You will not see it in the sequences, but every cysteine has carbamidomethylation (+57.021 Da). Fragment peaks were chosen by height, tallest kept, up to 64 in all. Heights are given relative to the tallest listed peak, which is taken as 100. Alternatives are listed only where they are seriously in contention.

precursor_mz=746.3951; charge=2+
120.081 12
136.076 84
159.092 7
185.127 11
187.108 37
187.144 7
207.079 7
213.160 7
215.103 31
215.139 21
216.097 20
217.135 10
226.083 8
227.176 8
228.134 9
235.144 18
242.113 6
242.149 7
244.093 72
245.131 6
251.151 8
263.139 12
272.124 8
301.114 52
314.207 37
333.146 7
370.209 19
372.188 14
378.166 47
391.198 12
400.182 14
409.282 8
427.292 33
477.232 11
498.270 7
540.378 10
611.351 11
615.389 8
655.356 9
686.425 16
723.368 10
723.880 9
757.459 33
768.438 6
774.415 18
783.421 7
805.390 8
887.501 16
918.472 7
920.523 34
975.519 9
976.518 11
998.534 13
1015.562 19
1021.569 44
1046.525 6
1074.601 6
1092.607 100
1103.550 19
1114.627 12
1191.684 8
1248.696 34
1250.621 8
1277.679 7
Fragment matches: y1 +R(+10) 185.127 | y5 615.389 | y6 +A 686.425 | y7 +A 757.459 | y8 +Y 920.523 | y9 +T 1021.569 | y10 +A 1092.607 | y11 +V 1191.684 | y12 +G 1248.696 | b2 +NE 244.093 | b3 +G 301.114 | b4 +V 400.182 | y10-H2O 1074.601 | b2-H2O 226.083 | a2 216.097 | a4 372.188 | int. VL 213.160 | int. GVA 228.134 | int. AAV 242.149 | Imm-F 120.081 | Imm-Y 136.076
Putative peptide: NEGVATYAAAVLFR(+10) (0.99)
PTMs: a heavy SILAC label on R14 | Chemical formula: C61[13C]6H104N14[15N]4O20 | Mass error: -0.0 ppm | Explained intensity: 50% | Backbone bonds with an ion: 9 of 13 | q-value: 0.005 | Protein match: Catenin beta-1 (CTNNB1, P35222) | Species: Homo sapiens

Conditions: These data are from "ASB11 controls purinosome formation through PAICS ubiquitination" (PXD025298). Organism of origin: Homo sapiens. Recorded for this sample: material: kidney cells; treatment: proteasome inhibitor MG132; dose: 1 mM; time: 16 hours; medium: SILAC DMEM with 10% dialyzed fetal bovine serum; extract: K-ε-GG ubiquitin remnant peptide enrichment; method: SILAC (heavy Arg10/Lys6 vs light), Orbitrap Elite; silac mix: ASB11 overexpression (heavy) vs empty vector (light). Cleavage enzyme: trypsin. Fragmented by HCD.